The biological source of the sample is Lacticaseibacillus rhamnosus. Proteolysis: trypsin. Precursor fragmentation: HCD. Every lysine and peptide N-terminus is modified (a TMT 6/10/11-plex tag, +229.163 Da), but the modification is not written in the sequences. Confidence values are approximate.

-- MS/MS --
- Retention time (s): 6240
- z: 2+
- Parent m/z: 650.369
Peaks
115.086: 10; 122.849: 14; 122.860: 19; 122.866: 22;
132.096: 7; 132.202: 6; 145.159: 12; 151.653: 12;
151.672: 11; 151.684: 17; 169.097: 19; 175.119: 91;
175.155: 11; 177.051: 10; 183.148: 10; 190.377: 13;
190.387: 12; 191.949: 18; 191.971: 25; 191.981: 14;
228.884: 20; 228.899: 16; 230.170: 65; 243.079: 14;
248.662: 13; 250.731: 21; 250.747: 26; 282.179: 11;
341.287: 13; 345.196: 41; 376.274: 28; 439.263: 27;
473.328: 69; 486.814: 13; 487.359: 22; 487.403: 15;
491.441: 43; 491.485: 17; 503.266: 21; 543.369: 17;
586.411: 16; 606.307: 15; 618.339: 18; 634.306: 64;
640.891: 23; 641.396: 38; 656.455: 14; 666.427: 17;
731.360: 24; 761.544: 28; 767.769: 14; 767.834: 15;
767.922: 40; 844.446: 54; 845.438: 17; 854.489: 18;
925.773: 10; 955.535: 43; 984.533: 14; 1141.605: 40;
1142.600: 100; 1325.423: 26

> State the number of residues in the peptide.
Residues: 10.

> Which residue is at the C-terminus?
Arginine, R.

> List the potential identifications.
DTGMPIPALR - 99%

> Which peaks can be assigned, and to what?
mz,ion
175.119,y(1)
666.427,y(6)
854.489,y(8)
955.535,y(9)
345.196,b(1)
503.266,b(3)
634.306,b(4)
731.360,b(5)
844.446,b(6)
439.263,y(4)-NH3
606.307,a(4)
282.179,internal IPA
230.170,cleaved tag

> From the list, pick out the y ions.
y1, y6, y8 and y9.

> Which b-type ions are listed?
b1, b3, b4, b5 and b6.

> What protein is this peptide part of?
Glycerol kinase (glpK, A0AAP8IYR5), residues 400 to 409.

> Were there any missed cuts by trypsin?
None were missed.